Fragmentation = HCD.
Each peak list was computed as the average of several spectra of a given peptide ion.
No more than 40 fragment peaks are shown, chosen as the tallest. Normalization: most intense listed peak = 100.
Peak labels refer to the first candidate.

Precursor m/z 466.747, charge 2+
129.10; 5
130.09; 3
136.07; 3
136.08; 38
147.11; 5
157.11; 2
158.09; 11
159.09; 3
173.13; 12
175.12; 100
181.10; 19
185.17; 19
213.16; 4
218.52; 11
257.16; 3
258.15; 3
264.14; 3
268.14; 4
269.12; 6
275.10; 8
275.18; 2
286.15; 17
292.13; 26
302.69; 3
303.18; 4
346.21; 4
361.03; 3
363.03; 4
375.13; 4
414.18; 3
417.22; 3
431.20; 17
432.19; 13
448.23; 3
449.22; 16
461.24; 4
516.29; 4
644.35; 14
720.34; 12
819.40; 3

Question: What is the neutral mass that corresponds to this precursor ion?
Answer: Evaluating 2 × (m/z − 1.00728) gives 931.479 Da.

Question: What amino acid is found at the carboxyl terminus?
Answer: K, that is, lysine.

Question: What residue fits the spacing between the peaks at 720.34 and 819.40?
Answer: The gap amounts to 99.06; the matching residue is valine (V) at residue mass 99.07.

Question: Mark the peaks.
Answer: 129.10 -> y1-18; 130.09 -> y1-17; 147.11 -> y1; 185.17 -> a2; 213.16 -> b2; 257.16 -> y2-18; 258.15 -> y2-17; 275.18 -> y2; 286.15 -> y5-18(2+); 346.21 -> y3; 461.24 -> y4; 720.34 -> y6; 819.40 -> y7

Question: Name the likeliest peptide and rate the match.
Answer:
1. LVMQDAQK (0.99)

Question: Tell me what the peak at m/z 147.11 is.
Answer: Ion: y1. m/z: 147.11. Corresponds to the last residue (K), charge 1+.

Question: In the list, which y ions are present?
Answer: y1, y2, y3, y4, y6 and y7.

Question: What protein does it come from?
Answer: Probable bifunctional chitinase/lysozyme (chiA, P13656), residues 842 to 849.